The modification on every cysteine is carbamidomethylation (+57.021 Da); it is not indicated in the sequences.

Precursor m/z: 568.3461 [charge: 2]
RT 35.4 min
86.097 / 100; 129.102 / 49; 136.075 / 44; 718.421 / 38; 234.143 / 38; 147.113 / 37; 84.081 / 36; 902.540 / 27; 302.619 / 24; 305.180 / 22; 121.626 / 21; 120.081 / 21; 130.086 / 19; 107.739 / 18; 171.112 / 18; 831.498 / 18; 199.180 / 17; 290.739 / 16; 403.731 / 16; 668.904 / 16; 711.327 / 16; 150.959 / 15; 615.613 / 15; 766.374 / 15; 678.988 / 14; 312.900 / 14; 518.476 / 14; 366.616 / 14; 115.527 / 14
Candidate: RLIFSTIASK
ID confidence: 0.90
Close rivals: n/a
Modifications: none | Chemical formula: C52H90N14O14 | Explained intensity: 56% | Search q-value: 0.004 | Protein's organism: Aspergillus brasiliensis | Observed mass: 1134.678 Da | Residues the ladder does not order: R1-T6
What each peak is:
| m/z | ion |
|---|---|
| 147.11 | y1 |
| 234.14 | y2 |
| 305.18 | y3 |
| 718.42 | b6 |
| 831.50 | b7 |
| 902.54 | b8 |
| 129.10 | y1-H2O |
| 130.09 | y1-NH3 |
| 84.08 | Imm-K-NH3 |
| 86.10 | Imm-L/I |
| 120.08 | Imm-F |

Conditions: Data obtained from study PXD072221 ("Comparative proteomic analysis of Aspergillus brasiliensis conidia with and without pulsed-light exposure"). The sample material stems from Aspergillus brasiliensis CBS 101740. Sample conditions: strain: CBS 101740; material: conidia; treatment: pulsed light; dose: 1.24 J/cm2. Proteins were digested with trypsin. Instrument used: Q Exactive HF.